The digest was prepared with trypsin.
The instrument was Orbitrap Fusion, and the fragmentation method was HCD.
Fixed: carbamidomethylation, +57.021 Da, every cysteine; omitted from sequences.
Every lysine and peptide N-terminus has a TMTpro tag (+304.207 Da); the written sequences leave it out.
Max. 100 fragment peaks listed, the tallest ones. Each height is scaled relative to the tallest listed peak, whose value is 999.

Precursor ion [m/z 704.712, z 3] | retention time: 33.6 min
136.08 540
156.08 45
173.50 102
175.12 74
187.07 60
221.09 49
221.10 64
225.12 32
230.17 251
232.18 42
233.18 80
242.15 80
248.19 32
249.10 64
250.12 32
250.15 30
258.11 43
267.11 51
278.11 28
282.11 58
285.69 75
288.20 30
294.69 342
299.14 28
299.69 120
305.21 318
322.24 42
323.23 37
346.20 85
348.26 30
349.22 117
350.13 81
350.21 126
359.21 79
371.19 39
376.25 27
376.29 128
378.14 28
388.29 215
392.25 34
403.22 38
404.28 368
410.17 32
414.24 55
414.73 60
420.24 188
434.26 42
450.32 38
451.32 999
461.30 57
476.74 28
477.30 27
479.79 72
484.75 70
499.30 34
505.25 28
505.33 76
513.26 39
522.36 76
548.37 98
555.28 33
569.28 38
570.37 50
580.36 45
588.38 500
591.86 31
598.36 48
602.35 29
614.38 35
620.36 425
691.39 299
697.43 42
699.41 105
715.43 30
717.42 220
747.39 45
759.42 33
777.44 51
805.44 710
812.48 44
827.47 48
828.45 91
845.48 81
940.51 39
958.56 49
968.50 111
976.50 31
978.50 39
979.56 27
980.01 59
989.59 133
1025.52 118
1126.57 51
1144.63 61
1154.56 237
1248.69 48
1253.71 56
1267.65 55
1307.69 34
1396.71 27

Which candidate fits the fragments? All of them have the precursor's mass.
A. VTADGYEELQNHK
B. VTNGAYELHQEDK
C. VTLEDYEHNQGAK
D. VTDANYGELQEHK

(D)

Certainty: high, 99%
Assignments: imm(Y) at 136.08, DA internal at 187.07, YG internal at 221.09, LQ internal at 242.15, EH-18 internal at 249.10, NY-28 internal at 250.12, QE internal at 258.11, EH internal at 267.11, NY internal at 278.11, y2(2+) at 294.69, tag ion at 305.21, YGE internal at 350.13, y3-18(2+) at 350.21, y3(2+) at 359.21, ELQ internal at 371.19, a1 at 376.29, b1 at 404.28, y4-18(2+) at 414.24, y4-17(2+) at 414.73, y1 at 451.32, y5(2+) at 479.79, b2 at 505.33, y2-18 at 570.37, y2 at 588.38, b3-18 at 602.35, b3 at 620.36, b4 at 691.39, y3-18 at 699.41, y3 at 717.42, a5 at 777.44, b5 at 805.44, y4-18 at 827.47, y4-17 at 828.45, y4 at 845.48, a6 at 940.51, y5 at 958.56, b6 at 968.50, b7 at 1025.52, a8 at 1126.57, y7 at 1144.63, b8 at 1154.56, b9 at 1267.65, y8 at 1307.69